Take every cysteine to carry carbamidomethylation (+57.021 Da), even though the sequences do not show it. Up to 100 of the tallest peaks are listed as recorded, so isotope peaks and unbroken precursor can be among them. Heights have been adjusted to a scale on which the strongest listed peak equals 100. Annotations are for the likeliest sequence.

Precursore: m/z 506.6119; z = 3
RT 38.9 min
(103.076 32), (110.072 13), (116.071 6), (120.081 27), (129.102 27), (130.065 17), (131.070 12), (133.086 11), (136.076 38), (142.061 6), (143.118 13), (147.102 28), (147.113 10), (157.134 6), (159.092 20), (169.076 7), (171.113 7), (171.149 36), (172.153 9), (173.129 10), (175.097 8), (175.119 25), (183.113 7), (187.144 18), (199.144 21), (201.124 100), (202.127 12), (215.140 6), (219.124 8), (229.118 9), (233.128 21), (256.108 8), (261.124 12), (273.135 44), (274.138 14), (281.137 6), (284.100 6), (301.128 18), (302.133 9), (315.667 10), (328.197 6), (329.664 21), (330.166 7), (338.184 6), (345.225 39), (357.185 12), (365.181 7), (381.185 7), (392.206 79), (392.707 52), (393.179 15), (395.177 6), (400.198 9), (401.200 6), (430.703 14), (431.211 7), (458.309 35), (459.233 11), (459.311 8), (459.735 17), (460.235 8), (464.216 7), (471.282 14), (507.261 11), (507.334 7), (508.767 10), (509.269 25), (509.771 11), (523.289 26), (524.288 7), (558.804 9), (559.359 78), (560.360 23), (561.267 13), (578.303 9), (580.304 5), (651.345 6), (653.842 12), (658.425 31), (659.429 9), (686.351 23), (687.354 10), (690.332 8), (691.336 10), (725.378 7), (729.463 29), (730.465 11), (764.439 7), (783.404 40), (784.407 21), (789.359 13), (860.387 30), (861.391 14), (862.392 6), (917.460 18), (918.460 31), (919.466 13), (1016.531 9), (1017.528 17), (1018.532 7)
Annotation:
mz,ion
175.119,y1
345.225,y3
458.309,y4
559.359,y5
658.425,y6
729.463,y7
175.097,b3++
464.216,b4
561.267,b5
281.137,b5++
329.664,b6++
789.359,b7
430.703,b8++
328.197,y3-NH3
578.303,b11-H2O++
136.076,imm. Y
330.166,b6++ isotope
459.311,y4 isotope
560.360,y5 isotope
659.429,y6 isotope
730.465,y7 isotope
ID: YGKDPPMAVTLGLR (prob. 99%)
Error: +4.4 ppm | Matched intensity: 25% | Protein match: Protein phosphatase EYA4 (EYA4, O95677)

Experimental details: Sample: Homo sapiens. Sample conditions: strain: HEK293T; medium: DMEM with 10% fetal calf serum and 2 mM glutamine; method: Q Exactive, HCD, label-free. Proteins were proteolysed with trypsin. Fragmentation was carried out by HCD.